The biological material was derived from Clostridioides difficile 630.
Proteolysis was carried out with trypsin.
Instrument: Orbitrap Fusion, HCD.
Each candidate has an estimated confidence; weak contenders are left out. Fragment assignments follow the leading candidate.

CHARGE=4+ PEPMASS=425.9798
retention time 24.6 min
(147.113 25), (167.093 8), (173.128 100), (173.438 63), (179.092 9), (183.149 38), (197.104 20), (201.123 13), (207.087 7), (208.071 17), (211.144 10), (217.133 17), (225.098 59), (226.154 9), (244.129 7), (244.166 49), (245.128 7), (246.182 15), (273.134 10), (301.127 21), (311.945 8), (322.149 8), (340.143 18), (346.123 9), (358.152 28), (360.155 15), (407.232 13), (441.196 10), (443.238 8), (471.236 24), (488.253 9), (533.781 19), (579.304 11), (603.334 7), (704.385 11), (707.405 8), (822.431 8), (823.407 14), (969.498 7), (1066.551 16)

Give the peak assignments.
147.11: y1
244.17: y2
407.23: y3
579.30: y5
707.41: y6
822.43: y7
969.50: y8
1066.55: y9
533.78: y9++
201.12: b2
226.15: y2-H2O
173.13: a2
322.15: internal SHP
360.16: internal PFD

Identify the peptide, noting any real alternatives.
SLSHPLPFDKTAYPK (0.99)

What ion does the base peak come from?
The identity of the m/z 173.128 peak is a2: the first 2 residues (SL), charge 1+, minus CO.

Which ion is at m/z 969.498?
It is y8 at m/z 969.498: the last 8 residues (FDKTAYPK), charge 1+.

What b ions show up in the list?
b2.

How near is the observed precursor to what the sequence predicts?
Computed m/z 425.9806, giving -1.9 ppm error.